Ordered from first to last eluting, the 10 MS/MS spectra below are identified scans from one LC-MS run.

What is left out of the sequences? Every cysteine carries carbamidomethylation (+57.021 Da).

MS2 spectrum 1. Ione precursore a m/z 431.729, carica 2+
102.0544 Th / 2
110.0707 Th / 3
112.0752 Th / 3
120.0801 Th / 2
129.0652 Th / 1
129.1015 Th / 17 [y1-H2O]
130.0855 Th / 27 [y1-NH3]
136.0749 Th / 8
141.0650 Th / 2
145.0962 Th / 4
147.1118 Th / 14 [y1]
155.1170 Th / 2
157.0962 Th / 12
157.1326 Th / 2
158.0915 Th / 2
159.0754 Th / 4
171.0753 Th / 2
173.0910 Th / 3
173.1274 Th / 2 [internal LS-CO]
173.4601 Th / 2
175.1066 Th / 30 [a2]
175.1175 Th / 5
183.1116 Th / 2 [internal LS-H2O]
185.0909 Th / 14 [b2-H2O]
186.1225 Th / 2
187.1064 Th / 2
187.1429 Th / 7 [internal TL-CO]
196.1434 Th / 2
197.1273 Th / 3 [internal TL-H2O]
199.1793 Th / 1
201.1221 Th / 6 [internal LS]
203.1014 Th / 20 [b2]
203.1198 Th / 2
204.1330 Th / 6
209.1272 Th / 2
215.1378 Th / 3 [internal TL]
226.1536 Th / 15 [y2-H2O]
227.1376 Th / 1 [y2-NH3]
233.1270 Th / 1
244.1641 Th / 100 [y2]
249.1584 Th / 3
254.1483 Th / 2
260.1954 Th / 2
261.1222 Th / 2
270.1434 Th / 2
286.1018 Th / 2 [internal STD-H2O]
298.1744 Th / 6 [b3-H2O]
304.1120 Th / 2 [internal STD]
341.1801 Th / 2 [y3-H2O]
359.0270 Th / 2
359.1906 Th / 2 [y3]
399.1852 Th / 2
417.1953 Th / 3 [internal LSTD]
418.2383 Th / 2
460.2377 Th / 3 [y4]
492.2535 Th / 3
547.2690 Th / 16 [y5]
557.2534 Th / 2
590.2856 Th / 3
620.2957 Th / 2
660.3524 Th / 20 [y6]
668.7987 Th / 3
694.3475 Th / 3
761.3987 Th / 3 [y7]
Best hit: TTLSTDPK
How sure: 99%
Calculated monoisotopic mass: 861.4444 Da
Cleavages seen: 7 of 7
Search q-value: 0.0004
Residues whose order the peaks leave open: none

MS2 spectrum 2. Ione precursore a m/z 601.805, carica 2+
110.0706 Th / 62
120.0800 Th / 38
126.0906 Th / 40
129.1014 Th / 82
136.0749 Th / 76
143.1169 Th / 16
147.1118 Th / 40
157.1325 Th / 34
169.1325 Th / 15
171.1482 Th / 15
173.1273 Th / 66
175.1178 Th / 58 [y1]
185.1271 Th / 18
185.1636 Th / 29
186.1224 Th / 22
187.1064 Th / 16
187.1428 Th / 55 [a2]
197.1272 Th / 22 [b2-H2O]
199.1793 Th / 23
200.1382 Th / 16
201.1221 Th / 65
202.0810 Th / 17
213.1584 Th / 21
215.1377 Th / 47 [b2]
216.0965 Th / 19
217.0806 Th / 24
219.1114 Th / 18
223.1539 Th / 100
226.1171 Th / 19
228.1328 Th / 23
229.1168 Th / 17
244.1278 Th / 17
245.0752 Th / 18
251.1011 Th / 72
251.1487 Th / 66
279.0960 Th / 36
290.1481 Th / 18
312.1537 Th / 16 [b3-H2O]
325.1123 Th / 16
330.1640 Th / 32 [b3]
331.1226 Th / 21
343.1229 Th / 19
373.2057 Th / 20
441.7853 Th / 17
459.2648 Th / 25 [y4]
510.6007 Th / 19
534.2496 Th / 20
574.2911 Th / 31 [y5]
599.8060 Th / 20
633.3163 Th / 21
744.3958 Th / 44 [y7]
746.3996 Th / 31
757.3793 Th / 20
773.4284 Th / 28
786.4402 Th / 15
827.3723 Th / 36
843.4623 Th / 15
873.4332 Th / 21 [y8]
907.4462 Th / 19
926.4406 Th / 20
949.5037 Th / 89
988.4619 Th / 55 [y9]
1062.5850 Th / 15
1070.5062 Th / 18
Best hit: LTDEGLDGVQR
How sure: 99%
Calculated monoisotopic mass: 1201.5939 Da
Cleavages seen: 6 of 10
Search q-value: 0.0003
Residues whose order the peaks leave open: L1-T2, G5-L6, G8-Q10

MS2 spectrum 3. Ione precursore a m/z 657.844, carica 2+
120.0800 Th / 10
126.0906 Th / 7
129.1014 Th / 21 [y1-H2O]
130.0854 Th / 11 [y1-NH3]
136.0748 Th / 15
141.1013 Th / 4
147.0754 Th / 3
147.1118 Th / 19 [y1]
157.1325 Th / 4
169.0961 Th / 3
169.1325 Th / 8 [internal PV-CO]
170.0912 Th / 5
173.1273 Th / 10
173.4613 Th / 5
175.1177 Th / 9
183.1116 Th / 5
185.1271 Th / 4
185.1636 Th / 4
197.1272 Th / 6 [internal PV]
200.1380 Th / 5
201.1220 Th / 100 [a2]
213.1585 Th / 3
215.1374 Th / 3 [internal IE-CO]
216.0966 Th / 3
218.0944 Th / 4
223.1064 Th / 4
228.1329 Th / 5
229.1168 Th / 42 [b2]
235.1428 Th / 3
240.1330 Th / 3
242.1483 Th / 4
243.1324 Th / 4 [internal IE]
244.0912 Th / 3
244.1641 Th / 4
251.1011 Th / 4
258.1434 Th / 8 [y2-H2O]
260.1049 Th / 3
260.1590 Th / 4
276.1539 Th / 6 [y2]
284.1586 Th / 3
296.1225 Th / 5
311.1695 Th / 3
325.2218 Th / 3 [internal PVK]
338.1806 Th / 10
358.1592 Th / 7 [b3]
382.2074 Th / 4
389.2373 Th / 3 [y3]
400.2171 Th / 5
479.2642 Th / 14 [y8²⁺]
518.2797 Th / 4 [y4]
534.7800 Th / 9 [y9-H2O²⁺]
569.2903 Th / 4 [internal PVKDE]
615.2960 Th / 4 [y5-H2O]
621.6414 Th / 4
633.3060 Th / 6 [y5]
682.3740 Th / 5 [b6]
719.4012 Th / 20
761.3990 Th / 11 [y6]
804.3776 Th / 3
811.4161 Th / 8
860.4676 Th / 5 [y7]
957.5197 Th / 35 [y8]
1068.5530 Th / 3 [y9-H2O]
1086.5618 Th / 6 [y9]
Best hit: DIEPVKDELEK
How sure: 99%
Calculated monoisotopic mass: 1313.6715 Da
Cleavages seen: 9 of 10
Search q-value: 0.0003
Residues whose order the peaks leave open: D1-I2

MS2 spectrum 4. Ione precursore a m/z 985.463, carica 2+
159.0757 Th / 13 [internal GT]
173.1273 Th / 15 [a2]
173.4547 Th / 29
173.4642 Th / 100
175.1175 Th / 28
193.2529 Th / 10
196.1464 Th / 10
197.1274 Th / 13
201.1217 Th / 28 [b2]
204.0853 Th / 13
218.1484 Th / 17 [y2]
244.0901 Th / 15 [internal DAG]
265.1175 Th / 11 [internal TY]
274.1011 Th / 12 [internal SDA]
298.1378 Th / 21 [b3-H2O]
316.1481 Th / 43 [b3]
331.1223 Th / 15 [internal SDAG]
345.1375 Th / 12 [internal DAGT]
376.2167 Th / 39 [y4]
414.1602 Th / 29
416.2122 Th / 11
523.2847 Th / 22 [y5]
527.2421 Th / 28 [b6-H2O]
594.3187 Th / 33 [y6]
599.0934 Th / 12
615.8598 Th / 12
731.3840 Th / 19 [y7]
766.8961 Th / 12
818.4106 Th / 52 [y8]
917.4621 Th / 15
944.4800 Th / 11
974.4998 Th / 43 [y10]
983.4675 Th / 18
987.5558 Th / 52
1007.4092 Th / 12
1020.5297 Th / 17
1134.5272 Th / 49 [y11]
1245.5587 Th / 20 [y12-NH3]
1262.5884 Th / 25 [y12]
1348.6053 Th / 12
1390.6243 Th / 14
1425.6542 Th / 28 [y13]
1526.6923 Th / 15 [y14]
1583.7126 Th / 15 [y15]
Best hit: LSDAGTYQCGVSHAFGTAK
How sure: 99%
Calculated monoisotopic mass: 1968.9000 Da
Cleavages seen: 14 of 18
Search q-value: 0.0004
Residues whose order the peaks leave open: L1-S2, G10-V11, G16-T17, A18-K19

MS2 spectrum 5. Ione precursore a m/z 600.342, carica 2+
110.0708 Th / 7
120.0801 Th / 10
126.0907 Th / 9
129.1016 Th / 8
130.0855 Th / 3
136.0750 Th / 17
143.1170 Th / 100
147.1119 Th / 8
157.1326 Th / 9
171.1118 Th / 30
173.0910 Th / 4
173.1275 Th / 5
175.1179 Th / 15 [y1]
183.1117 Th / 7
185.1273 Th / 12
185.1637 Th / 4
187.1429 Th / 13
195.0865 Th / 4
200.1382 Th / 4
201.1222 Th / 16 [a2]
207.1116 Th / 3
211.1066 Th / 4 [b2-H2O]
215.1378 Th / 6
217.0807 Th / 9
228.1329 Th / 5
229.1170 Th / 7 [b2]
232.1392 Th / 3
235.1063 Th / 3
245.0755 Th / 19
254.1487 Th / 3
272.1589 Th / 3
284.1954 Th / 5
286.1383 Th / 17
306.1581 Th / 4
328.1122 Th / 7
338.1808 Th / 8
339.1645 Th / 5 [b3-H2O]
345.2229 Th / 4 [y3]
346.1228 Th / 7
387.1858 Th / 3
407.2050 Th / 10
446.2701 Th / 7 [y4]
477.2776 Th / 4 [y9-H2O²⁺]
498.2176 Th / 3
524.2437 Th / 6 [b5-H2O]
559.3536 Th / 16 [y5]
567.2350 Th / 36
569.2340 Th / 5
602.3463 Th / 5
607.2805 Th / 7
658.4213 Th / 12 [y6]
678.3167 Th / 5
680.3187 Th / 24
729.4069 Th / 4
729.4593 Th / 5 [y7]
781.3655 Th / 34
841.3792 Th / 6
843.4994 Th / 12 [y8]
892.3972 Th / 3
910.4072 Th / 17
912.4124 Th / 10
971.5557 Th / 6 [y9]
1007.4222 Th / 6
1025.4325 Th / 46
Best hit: EVQNAVLTGIR
How sure: 99%
Calculated monoisotopic mass: 1198.6670 Da
Cleavages seen: 8 of 10
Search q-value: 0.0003
Residues whose order the peaks leave open: E1-V2, G9-I10

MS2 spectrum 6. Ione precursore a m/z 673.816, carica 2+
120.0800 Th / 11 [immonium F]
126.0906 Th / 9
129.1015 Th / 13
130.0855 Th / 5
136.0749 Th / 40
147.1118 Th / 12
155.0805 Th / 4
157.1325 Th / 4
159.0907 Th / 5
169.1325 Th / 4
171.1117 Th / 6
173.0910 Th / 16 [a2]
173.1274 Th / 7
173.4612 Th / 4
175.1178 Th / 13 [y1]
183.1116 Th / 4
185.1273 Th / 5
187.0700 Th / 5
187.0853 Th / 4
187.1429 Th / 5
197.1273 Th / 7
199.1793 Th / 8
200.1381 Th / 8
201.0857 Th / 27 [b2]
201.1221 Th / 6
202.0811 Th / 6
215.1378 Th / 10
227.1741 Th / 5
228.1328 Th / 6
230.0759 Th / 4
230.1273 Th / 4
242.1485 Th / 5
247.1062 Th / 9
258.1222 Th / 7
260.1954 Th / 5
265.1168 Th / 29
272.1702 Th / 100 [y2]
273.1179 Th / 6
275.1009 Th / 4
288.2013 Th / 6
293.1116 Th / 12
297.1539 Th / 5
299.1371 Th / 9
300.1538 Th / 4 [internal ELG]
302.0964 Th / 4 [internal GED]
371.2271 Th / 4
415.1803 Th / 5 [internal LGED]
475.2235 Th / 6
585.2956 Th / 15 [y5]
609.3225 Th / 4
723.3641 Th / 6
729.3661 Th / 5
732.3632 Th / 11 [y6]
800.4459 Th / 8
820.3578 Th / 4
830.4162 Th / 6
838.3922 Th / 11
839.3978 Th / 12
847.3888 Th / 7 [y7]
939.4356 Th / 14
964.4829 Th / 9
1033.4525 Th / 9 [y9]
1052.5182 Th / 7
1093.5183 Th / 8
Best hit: AELGEDFPTDPR
How sure: 99%
Calculated monoisotopic mass: 1345.6150 Da
Cleavages seen: 7 of 11
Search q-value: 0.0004
Residues whose order the peaks leave open: A1-E2, G4-E5, P8-D10

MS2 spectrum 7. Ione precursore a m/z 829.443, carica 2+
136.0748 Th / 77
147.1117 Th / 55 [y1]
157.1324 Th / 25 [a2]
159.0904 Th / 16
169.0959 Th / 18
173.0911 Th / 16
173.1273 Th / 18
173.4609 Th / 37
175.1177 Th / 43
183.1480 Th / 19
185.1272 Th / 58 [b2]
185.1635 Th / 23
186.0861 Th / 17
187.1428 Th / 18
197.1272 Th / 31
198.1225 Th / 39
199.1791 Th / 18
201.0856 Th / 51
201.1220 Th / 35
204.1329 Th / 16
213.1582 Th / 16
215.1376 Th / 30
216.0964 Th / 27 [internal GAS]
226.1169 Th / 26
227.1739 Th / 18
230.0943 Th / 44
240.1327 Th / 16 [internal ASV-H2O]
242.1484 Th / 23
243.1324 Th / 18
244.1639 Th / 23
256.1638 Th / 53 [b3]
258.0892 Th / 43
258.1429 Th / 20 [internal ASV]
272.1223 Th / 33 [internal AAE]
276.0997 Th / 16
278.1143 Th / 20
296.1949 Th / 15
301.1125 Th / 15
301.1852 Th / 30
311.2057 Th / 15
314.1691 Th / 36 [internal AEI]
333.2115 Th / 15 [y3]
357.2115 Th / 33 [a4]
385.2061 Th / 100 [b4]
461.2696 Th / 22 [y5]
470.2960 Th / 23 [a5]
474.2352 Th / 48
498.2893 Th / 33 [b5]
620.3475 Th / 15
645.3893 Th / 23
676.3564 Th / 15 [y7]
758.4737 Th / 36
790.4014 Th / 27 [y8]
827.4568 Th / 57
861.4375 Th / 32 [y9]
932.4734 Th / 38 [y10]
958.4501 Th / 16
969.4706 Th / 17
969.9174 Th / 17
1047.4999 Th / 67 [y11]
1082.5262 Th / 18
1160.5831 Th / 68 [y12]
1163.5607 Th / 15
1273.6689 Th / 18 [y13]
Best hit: LAAEIIDAANNTGASVK
How sure: 99%
Calculated monoisotopic mass: 1656.8683 Da
Cleavages seen: 12 of 16
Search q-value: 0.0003
Residues whose order the peaks leave open: L1-A2, N11-T12, G13-A14, S15-V16

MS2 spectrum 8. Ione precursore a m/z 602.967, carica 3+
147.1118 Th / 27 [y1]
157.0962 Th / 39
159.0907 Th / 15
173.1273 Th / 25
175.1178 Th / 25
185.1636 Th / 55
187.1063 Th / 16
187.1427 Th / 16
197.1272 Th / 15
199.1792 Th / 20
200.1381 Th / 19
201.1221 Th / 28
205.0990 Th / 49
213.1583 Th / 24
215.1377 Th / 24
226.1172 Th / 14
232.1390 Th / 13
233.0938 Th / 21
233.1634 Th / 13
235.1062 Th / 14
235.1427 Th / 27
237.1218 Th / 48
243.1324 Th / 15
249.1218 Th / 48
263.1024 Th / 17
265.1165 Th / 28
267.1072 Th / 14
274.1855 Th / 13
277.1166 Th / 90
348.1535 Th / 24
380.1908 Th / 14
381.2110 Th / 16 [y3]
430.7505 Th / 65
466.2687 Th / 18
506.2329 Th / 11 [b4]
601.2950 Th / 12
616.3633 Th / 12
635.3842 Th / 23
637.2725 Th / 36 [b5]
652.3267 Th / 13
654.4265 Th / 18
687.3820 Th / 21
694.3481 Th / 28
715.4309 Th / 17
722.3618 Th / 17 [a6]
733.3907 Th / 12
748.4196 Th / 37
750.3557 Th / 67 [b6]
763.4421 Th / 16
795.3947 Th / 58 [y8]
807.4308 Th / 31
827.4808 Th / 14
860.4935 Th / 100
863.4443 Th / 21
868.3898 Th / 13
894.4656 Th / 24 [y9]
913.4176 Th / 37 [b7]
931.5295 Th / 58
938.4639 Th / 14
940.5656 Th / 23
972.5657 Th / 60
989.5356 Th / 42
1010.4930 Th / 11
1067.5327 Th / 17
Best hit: RGEYMLYVGNSGVSFK
How sure: 90%
Calculated monoisotopic mass: 1805.8771 Da
Cleavages seen: 7 of 15
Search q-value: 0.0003
Residues whose order the peaks leave open: R1-Y4, G9-V13, S14-F15

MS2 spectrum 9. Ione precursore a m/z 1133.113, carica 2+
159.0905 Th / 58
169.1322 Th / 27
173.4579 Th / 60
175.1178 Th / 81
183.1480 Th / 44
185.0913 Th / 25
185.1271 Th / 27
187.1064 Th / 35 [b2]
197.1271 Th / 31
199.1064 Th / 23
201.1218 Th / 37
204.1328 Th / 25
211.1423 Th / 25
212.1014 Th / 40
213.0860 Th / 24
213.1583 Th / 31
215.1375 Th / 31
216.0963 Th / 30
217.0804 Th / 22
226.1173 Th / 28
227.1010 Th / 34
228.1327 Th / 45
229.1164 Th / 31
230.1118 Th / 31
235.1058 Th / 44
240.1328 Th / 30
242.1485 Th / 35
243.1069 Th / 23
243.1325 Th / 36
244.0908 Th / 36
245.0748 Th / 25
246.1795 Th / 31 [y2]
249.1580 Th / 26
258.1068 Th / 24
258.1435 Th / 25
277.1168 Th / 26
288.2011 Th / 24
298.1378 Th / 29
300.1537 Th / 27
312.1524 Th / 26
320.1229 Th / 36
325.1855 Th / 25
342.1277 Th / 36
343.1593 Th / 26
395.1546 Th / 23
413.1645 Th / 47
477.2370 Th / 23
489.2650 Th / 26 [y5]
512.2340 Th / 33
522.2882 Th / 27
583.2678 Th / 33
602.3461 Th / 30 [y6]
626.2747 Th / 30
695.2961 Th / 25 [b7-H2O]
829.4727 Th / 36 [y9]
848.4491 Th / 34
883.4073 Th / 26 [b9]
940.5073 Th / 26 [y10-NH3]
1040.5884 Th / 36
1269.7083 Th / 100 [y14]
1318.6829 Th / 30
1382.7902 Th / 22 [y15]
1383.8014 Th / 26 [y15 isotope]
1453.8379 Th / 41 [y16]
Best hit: SVNPDEAVAIGAAIQGGILAGDVK
How sure: 90%
Calculated monoisotopic mass: 2264.2012 Da
Cleavages seen: 8 of 23
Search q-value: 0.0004
Residues whose order the peaks leave open: S1-V2, N3-V8, G11-Q15, G16-I18, A20-D22, V23-K24

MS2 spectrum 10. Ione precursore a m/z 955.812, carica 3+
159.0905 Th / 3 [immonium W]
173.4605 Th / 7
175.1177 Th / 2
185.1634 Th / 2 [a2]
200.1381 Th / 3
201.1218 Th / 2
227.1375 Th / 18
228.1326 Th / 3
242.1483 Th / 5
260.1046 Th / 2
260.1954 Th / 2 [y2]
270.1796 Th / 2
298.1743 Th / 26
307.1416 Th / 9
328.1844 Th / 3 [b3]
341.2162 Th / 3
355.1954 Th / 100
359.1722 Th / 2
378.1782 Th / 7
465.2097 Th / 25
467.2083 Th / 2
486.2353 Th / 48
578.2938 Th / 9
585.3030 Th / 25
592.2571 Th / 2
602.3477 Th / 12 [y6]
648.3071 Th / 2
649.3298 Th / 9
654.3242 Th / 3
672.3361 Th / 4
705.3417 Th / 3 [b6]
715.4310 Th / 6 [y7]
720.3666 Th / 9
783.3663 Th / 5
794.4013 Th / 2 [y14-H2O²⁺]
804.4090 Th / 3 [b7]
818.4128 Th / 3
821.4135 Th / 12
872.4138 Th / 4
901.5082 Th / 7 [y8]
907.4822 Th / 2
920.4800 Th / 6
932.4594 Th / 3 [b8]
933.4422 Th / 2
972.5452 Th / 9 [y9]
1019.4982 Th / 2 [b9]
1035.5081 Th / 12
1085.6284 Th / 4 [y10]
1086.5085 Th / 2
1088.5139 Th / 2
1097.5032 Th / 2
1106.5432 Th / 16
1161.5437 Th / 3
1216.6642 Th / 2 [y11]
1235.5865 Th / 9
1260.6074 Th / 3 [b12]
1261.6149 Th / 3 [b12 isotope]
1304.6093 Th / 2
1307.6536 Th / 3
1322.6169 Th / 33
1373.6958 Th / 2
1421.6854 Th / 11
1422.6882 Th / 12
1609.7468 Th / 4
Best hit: VIDFTEVQSGPSCTQMLAWLGADVIK
How sure: 90%
Calculated monoisotopic mass: 2864.4089 Da
Cleavages seen: 13 of 25
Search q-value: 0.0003
Residues whose order the peaks leave open: V1-D3, F4-E6, G10-S12, C13-Q15, G21-V24, I25-K26

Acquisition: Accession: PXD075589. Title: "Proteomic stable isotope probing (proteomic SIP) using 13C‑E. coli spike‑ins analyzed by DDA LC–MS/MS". Fecal and culture pellets lysed in SDS/DTT with sonication, TCA/acetone precipitation, urea resolubilisation, iodoacetamide alkylation, FASP trypsin digestion, desalting; spike-in mixes analysed by nanoLC-MS/MS (XSelect CSH C18) on Orbitrap Fusion in DDA mode. Recorded for this sample: organism: mouse gut microbiome with Escherichia coli spike-in; material: feces peptides spiked with E. coli peptides; treatment: 13C-labeled E. coli peptide spike-in; dose: 50 atom% 13C. The peptides result from digestion with trypsin. MS instrument: Orbitrap Fusion | fragmentation: HCD.